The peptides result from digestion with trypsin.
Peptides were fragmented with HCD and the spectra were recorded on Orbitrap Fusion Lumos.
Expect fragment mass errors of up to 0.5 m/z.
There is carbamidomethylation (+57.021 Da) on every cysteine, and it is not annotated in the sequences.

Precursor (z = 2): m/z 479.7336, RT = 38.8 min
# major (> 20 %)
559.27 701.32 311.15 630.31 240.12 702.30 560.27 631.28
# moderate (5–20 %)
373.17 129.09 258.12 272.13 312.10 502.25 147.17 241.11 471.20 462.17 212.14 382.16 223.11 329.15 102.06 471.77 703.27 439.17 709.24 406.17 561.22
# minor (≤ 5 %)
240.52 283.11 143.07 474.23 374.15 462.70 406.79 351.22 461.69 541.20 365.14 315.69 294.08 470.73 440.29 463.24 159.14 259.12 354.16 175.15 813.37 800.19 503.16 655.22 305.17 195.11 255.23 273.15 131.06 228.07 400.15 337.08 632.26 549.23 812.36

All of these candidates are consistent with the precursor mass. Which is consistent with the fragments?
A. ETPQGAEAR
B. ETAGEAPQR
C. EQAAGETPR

C, sequence EQAAGETPR.

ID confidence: 99%
Fragment assignments: 559.27 y5, 701.32 y7, 311.15 b3-H2O, 630.31 y6, 240.12 b2-H2O, 702.30 y7 13C, 560.27 y5 13C, 631.28 y6 13C, 373.17 y3, 258.12 b2, 272.13 y2, 502.25 y4, 382.16 b4-H2O, 329.15 b3, 102.06 a1, 439.17 b5-H2O, 374.15 y3 13C, 351.22 y7^2+, 541.20 y5-H2O, 315.69 y6^2+, 470.73 p-H2O^2+, 175.15 y1, 503.16 y4 13C, 400.15 b4, 812.36 y8-NH3